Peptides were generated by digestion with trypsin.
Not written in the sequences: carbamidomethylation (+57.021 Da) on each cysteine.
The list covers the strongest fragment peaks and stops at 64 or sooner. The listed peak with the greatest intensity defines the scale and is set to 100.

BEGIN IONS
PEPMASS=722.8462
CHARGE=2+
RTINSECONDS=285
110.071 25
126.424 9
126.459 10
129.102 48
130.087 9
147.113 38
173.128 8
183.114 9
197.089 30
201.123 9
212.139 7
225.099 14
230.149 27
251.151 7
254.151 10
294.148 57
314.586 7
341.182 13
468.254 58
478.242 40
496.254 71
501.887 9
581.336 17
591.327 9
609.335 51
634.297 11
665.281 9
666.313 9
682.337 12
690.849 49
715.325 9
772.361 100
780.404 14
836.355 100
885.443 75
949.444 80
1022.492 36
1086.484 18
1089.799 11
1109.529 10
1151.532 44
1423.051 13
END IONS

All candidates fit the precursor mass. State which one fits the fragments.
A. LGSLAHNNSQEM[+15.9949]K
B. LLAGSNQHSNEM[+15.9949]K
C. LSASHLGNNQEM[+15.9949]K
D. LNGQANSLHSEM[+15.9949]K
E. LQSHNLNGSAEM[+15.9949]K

(C)

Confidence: 99%
What each peak is: 110.071: H immonium | 129.102: y1-H2O | 130.087: y1-NH3 | 147.113: y1 | 173.128: a2 | 183.114: b2-H2O | 201.123: b2 | 225.099: int SH | 230.149: y2-CH4SO | 251.151: int HL | 254.151: b3-H2O | 294.148: y2 | 341.182: b4-H2O | 468.254: a5 | 478.242: b5-H2O | 496.254: b5 | 581.336: a6 | 591.327: b6-H2O | 609.335: b6 | 665.281: y5 | 666.313: y12++ | 690.849: p-CH4SO++ | 772.361: y7-CH4SO | 780.404: b8 | 836.355: y7 | 885.443: y8-CH4SO | 949.444: y8 | 1022.492: b10 | 1086.484: y9 | 1109.529: y10-CH4SO | 1151.532: b11